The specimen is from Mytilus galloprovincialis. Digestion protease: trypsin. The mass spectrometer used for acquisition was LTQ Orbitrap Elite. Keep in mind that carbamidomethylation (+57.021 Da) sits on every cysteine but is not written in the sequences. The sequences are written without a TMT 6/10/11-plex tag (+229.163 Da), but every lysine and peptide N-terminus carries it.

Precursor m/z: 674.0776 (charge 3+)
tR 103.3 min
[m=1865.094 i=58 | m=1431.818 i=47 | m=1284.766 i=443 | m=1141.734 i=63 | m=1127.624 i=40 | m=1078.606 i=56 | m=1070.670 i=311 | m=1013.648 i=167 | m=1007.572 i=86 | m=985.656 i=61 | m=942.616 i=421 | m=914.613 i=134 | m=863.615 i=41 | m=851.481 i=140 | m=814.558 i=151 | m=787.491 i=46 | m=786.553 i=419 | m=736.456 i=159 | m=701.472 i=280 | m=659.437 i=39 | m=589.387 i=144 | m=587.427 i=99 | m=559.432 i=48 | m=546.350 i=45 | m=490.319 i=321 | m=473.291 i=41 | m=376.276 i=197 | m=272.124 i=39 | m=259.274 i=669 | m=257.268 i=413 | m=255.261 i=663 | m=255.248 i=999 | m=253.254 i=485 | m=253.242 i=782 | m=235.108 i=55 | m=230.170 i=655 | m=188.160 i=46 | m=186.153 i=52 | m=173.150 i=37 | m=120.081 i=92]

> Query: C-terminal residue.
K, that is, lysine.

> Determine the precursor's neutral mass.
The neutral mass is 2019.211 Da, from (m/z − 1.00728) × 3.

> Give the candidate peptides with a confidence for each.
KNIQAGVDFVNK - secure, 99%

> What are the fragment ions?
immonium F	120.081
tag ion	230.170
int. GVD	272.124
y1	376.276
y2-NH3	473.291
y2	490.319
a1	559.432
b1	587.427
y3	589.387
b2	701.472
y4	736.456
a3	786.553
b3	814.558
y5	851.481
a4	914.613
b4	942.616
a5	985.656
y7	1007.572
b5	1013.648
b6	1070.670
y8	1078.606
b8	1284.766

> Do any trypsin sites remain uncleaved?
The count is 1, after K1.

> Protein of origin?
Malate dehydrogenase (MGAL_10B042068, A0A8B6C2Y2), residues 329 to 340.